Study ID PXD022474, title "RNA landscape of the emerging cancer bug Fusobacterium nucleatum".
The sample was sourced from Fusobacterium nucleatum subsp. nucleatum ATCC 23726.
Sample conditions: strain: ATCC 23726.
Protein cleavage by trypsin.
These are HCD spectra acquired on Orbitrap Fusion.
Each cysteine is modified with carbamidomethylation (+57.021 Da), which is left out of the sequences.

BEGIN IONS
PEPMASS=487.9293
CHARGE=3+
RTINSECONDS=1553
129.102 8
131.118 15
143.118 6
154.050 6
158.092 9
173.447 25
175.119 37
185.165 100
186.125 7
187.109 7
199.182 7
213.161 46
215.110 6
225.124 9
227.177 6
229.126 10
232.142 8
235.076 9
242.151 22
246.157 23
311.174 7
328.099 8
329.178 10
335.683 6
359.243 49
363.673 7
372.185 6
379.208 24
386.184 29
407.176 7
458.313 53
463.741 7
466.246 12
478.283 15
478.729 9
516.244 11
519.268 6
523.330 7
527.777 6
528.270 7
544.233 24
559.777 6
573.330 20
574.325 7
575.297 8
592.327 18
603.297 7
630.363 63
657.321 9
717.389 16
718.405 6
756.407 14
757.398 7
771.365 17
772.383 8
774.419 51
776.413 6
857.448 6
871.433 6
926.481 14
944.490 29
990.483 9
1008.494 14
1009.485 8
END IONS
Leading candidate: VILQSM(+15.99)GSGDVLAR, probability 99%
Modifications: oxidation on M6 | Formula: C61H108N18O21S | Calculated mass: 1460.7657 Da | Mass error: +0.2 ppm | Bond coverage: 10 of 13 | Organism: Fusobacterium nucleatum | Measured neutral mass: 1460.766 Da | Order not shown by the fragments: V1-I2, L3-Q4, S5-M6
Peak annotations:
175.119 → y1
246.157 → y2
359.243 → y3
458.313 → y4
573.330 → y5
630.363 → y6
717.389 → y7
774.419 → y8
1008.494 → y10
213.161 → b2
158.092 → y1-NH3
229.126 → y2-NH3
756.407 → y8-H2O
757.398 → y8-NH3
857.448 → y9-CH4SO
944.490 → y10-CH4SO
990.483 → y10-H2O
559.777 → y11-H2O++
523.330 → b5-H2O
871.433 → b9-H2O
185.165 → a2
199.182 → int(IL-CO)
227.177 → int(IL)
235.076 → int(SM(+15.99))
242.151 → int(LQ)